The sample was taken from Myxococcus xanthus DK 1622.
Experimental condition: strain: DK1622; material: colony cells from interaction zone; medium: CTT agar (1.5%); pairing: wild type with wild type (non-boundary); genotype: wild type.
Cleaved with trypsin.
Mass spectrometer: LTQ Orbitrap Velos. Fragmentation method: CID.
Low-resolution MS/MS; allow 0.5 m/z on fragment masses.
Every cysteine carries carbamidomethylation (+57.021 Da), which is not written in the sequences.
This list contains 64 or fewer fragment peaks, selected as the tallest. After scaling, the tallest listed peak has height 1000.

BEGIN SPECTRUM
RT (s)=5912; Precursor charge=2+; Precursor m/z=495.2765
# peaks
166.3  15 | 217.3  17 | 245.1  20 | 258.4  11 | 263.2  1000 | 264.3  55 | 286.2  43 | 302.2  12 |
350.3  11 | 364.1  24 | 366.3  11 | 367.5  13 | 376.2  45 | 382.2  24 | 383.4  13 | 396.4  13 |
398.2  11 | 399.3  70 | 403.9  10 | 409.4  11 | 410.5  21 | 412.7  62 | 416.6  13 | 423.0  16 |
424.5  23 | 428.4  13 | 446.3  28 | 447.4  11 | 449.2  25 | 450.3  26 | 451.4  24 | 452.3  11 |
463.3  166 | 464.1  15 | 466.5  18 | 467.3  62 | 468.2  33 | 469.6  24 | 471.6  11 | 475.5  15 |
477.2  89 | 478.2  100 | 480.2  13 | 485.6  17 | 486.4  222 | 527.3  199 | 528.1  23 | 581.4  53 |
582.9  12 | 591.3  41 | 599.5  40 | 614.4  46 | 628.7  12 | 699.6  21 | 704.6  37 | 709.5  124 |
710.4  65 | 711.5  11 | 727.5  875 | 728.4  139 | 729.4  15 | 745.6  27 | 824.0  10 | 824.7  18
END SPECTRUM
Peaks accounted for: y(2)-H2O = 245.1; y(2) = 263.2; b(2) = 286.2; y(3) = 376.2; b(3) = 399.3; y(4) = 463.3; y(4) 13C = 464.1; precursor-H2O 2+ = 486.4; b(4) = 527.3; b(4) 13C = 528.1; y(5) = 591.3; b(5) = 614.4; b(6)-H2O = 709.5; b(6) = 727.5; b(6) 13C = 728.4
Top hit: VWLQSLPF, high
Modified residues: none
Theoretical neutral mass: 988.5382 Da
Mass error: +0.2 ppm
Source protein: TIGR00266 family protein (MXAN_0412, Q1DF90)
Protein positions: 223-230
Species: Myxococcus xanthus
Precursor neutral mass: 988.538 Da